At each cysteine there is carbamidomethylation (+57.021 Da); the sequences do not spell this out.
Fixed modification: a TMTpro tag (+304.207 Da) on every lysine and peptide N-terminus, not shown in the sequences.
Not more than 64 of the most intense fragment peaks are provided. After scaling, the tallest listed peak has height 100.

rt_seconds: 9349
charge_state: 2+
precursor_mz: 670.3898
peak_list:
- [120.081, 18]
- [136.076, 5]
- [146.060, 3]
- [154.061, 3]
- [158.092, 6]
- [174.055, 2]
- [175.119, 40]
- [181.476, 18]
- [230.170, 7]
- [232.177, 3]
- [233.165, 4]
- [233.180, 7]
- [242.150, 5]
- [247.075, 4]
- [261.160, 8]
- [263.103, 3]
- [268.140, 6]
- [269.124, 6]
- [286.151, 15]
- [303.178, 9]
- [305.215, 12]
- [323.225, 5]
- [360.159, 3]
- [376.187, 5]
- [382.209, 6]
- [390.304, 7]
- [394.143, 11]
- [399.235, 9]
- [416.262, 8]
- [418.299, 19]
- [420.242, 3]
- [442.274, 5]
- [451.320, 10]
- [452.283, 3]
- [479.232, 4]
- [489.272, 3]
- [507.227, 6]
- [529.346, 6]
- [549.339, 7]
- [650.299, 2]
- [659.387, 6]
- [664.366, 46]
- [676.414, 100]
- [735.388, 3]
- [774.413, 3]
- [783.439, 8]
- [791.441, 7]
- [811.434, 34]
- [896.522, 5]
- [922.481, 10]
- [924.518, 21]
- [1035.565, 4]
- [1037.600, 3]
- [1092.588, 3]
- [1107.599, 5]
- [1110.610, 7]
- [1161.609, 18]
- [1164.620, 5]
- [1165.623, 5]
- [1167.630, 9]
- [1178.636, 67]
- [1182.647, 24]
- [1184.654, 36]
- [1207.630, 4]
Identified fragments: y1 +R at 175.119; y2 +Q at 303.178; y3 +L at 416.262; y4 +L at 529.346; y5 +F at 676.414; y6 +D at 791.441; y7 +M at 922.481; b1 +L at 418.299; b2 +M at 549.339; b3 +D at 664.366; b4 +F at 811.434; b5 +L at 924.518; b6 +L at 1037.600; y1-NH3 at 158.092; y2-NH3 at 286.151; y3-NH3 at 399.235; y5-NH3 at 659.387; y6-NH3 at 774.413; a1 at 390.304; a4 at 783.439; a5 at 896.522; internal FL-CO at 233.165; internal LQ at 242.150; internal MD at 247.075; internal FL at 261.160; internal DF at 263.103; internal DFL at 376.187; internal MDF at 394.143; internal DFLL at 489.272; internal MDFL at 507.227; imm(F) at 120.081; intact tag at 305.215
Proposed peptides: {"LMDFLLQR": "99%"}
Formula: C55[13C]7H103N13[15N]2O15S
Calculated monoisotopic mass: 1338.7654 Da
Mass error: -0.3 ppm
Intensity explained: 61%
Bonds covered: 7 of 7
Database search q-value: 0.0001
Precursor neutral mass: 1338.765 Da

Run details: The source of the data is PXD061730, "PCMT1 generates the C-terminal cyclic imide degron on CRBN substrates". The study's record names Homo sapiens and Mus musculus. The sample: run type: fraction series; material: hippocampus; tmt channels: wild type and Crbn knockout mice (4 each); fraction: 14. Protease used: trypsin. Which instrument and fragmentation? Orbitrap Eclipse and HCD.